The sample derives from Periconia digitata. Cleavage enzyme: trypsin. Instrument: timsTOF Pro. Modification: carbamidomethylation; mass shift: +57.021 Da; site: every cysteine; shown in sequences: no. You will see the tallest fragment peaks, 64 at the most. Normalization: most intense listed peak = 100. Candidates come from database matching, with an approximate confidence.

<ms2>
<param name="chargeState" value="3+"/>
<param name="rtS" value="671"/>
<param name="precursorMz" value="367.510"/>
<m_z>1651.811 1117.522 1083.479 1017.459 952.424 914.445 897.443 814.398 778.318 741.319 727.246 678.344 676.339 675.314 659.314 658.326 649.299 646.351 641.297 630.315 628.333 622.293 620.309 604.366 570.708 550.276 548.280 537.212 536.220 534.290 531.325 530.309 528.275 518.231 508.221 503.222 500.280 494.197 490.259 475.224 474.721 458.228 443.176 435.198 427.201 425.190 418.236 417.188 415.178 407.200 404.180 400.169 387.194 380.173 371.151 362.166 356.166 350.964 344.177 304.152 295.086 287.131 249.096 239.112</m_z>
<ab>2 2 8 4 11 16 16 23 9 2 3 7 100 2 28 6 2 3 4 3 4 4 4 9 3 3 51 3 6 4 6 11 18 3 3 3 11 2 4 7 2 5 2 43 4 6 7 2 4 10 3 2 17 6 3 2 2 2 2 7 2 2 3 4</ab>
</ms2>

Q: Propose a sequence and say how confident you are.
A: WTHQIMER
ID confidence: firm, 99%

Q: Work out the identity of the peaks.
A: 435.198 (y3) | 548.280 (y4) | 676.339 (y5) | 407.200 (y6++) | 914.445 (y7) | 425.190 (b3) | 287.131 (y2-NH3) | 417.188 (y3-H2O) | 658.326 (y5-H2O) | 659.314 (y5-NH3) | 536.220 (b4-NH3) | 649.299 (b5-NH3) | 239.112 (internal TH)

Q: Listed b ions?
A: b3.

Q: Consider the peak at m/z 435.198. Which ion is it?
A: m/z 435.198 is labelled y3, which refers to the last 3 residues (MER), charge 1+.

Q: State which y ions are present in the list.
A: y3, y4, y5, y6 and y7.

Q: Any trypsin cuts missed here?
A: Count: 0.